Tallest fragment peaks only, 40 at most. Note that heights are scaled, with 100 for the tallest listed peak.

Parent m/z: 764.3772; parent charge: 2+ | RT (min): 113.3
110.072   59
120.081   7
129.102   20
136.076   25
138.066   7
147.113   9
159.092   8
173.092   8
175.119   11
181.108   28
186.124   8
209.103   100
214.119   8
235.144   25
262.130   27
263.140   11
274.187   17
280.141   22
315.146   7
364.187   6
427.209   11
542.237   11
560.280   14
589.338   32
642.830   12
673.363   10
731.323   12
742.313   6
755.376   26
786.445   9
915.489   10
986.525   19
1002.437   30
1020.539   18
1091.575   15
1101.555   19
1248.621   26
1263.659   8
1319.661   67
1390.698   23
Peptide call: HAAFDAELLSNSPR
Confidence: probable
Modified residues: none
Molecular formula: C66H102N20O22
Precursor mass error: -5.2 ppm
Cleavages seen: 10 of 13
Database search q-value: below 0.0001
Protein: Karst, isoform E (kst, A8JNJ6)
Species: Drosophila melanogaster
Neutral mass: 1526.740 Da
Stretches of unproven order: S10-P13
Peak labels: 110.072 imm(H), 120.081 imm(F), 175.119 y1, 181.108 a2, 209.103 b2, 262.130 b3-H2O, 280.141 b3, 427.209 b4, 542.237 b5, 560.280 y5, 673.363 y6, 742.313 b7, 755.376 precursor-H2O++, 786.445 y7, 915.489 y8, 986.525 y9, 1101.555 y10, 1248.621 y11, 1319.661 y12, 1390.698 y13
Looks chimeric with: YVTAAGSTSVPITMK/2 at m/z 763.40, with 147.113 y1, 263.140 b2, 364.187 b3, 589.338 y5, 1020.539 y10, 1091.575 y11, 1263.659 y13

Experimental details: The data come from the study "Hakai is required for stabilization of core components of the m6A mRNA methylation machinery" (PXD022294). The sample under study is from Drosophila melanogaster. Recorded for this sample: strain: S2R+; material: cells; genotype: control knockdown (lacZ dsRNA). Protease: trypsin. The peptide ions were fragmented by HCD; the mass spectrometer was Q Exactive Plus.